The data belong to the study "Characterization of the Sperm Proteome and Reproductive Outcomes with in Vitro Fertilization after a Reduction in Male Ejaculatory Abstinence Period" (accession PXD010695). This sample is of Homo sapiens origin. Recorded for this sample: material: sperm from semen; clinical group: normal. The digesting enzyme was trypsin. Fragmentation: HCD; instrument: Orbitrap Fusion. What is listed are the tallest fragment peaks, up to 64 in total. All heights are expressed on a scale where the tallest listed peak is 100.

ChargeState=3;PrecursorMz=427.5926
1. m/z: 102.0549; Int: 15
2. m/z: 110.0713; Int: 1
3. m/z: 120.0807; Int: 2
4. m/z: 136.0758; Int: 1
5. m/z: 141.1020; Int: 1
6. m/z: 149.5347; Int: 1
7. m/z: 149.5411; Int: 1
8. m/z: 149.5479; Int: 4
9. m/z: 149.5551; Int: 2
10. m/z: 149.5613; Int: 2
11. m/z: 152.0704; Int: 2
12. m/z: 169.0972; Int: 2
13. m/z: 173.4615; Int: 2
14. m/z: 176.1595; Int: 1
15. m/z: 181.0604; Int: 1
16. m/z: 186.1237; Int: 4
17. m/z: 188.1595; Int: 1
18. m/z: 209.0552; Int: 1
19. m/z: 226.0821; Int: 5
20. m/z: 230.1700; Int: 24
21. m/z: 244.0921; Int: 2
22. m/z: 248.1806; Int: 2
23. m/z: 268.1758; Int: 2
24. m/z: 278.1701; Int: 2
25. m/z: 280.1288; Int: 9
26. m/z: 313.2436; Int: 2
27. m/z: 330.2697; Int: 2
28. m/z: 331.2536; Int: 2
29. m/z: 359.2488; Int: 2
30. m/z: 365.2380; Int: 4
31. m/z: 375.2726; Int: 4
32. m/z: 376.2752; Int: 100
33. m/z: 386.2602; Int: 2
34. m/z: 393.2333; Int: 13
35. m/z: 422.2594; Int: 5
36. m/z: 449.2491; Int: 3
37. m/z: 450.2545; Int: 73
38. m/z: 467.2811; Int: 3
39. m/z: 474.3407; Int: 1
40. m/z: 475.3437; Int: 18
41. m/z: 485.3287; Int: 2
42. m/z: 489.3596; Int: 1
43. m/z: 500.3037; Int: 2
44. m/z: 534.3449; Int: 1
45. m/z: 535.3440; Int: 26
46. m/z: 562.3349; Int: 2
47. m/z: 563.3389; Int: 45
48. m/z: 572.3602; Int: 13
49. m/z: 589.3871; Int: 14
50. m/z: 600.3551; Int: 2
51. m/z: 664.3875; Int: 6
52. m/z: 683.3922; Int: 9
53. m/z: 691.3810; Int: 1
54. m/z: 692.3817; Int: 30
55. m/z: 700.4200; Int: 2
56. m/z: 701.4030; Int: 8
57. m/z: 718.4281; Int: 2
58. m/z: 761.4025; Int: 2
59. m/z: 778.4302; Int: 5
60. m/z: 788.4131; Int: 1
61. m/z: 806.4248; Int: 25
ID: (+229.16)-YGIENVK(+229.16) (prob. 99%)
Modifications: a TMT 6/10/11-plex tag on the N-terminus and a TMT 6/10/11-plex tag on K7
Elemental formula: C53[13C]8H99N11[15N]2O16
Calculated monoisotopic mass: 1279.7542 Da
Precursor error: +1.4 ppm
Matched intensity: 83%
Bond coverage: 6 of 6
Taxon: Homo sapiens
Measured neutral mass: 1279.756 Da
Annotated peaks:
376.28: y1
475.34: y2
589.39: y3
718.43: y4
393.23: b1
450.25: b2
563.34: b3
692.38: b4
806.42: b5
359.25: y1-NH3
572.36: y3-NH3
700.42: y4-H2O
701.40: y4-NH3
788.41: b5-H2O
365.24: a1
422.26: a2
535.34: a3
664.39: a4
778.43: a5
226.08: int(EN-H2O)
244.09: int(EN)
102.05: imm E
136.08: imm Y
230.17: cleaved tag